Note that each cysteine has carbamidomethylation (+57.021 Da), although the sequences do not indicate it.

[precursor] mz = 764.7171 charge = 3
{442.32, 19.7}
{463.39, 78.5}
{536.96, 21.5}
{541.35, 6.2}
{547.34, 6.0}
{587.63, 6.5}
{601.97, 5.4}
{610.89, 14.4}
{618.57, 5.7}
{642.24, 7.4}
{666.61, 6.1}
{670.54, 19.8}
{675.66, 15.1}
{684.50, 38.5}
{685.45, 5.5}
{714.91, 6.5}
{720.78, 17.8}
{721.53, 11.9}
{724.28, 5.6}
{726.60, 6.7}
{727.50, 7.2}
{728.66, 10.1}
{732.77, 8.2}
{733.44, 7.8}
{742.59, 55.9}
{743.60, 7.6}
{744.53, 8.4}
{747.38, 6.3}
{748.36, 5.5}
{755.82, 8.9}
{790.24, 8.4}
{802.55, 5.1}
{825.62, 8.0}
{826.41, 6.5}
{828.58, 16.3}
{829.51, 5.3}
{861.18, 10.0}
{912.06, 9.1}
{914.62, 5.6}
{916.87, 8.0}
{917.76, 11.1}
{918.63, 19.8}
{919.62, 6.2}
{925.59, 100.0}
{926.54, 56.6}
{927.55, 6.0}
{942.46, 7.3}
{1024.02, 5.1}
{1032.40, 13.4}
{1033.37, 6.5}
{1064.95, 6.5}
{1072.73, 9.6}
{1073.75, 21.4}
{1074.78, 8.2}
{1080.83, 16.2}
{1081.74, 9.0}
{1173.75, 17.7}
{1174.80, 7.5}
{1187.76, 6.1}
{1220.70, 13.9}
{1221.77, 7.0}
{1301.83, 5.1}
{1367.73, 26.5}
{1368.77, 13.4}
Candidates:
1. EVRDLLSEYDFPGDDVPVVK - 0.99
Modified residues: none; Chemical formula: C103H158N24O35; Theoretical neutral mass: 2291.1321 Da; Precursor mass error: -1.2 ppm; Cleavages seen: 9 of 19; Source protein: Elongation factor Tu (tuf, P33166); Position in protein: 154-173; Protein's organism: Bacillus subtilis; Measured neutral mass: 2291.129 Da; Residues whose order the peaks leave open: E1-L6, S7-E8, G13-D15, P17-V19
Labelled peaks: 442.32 -> y4, 463.39 -> y9++, 536.96 -> y10++, 541.35 -> y5, 601.97 -> b10-H2O++, 610.89 -> b10++, 675.66 -> b11-H2O++ or y12++, 684.50 -> b11++, 726.60 -> b6, 732.77 -> b12++, 828.58 -> y8, 829.51 -> y8 M+1, 914.62 -> a8, 925.59 -> y9, 926.54 -> y9 M+1, 942.46 -> b8, 1072.73 -> y10, 1073.75 -> b19++, 1187.76 -> y11, 1220.70 -> b10, 1221.77 -> b10 M+1, 1367.73 -> b11, 1368.77 -> b11 M+1

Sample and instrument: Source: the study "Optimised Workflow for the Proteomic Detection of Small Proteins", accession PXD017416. The sample analysed here came from Bacillus subtilis subsp. subtilis str. 168. It compares small protein enrichment on small-pore solid phase material, alternative proteases to trypsin (Lys-C, Arg-C, chymotrypsin) and a proteogenomic search database, and applies the protocol to cells grown under 14 conditions. Conditions of this sample: strain: 168 trp+; material: cells (intracellular proteins); extract: Lys-C digest; method: LTQ Orbitrap Elite, CID. Peptides were generated by digestion with trypsin. Fragmentation = CID. The fragment scans are low resolution (about ±0.5 m/z).